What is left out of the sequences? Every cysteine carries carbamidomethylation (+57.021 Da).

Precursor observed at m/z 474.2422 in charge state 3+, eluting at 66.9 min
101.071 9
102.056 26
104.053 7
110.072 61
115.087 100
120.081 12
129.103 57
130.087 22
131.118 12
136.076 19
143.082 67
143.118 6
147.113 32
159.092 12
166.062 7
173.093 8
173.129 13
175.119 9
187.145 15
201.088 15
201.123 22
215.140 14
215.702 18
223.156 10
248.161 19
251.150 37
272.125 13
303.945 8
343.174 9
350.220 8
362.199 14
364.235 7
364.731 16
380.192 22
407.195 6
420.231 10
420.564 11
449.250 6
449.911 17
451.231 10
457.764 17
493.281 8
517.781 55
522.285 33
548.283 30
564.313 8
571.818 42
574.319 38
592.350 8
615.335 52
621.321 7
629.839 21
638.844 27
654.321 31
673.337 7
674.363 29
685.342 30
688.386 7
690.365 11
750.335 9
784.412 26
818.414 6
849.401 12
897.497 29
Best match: LCGLKVEVDMEK
Reliability: very likely, 90%
Alternatives: none close
Modifications: only the fixed ones
Chemical formula: C60H105N15O20S2
Calculated monoisotopic mass: 1419.7102 Da
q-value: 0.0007
Protein match: SWI/SNF-related matrix-associated actin-dependent regulator of chromatin subfamily E member 1 (Smarce1, O54941)
Location: 273-284
Observed mass: 1419.705 Da
Order not fixed by the main ion series: C2-K5, E7-D9, M10-E11
Fragment matches:
102.056	immonium E
104.053	immonium M
129.103	y1-H2O
130.087	y1-NH3
147.113	y1
407.195	y3
654.321	y11^2
750.335	y6
849.401	y7

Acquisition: Derived from Mus musculus. Sample details: genotype: wild type; health: healthy. The protease here was trypsin. Mass spectrometer: Q Exactive HF-X. Fragmentation method: HCD.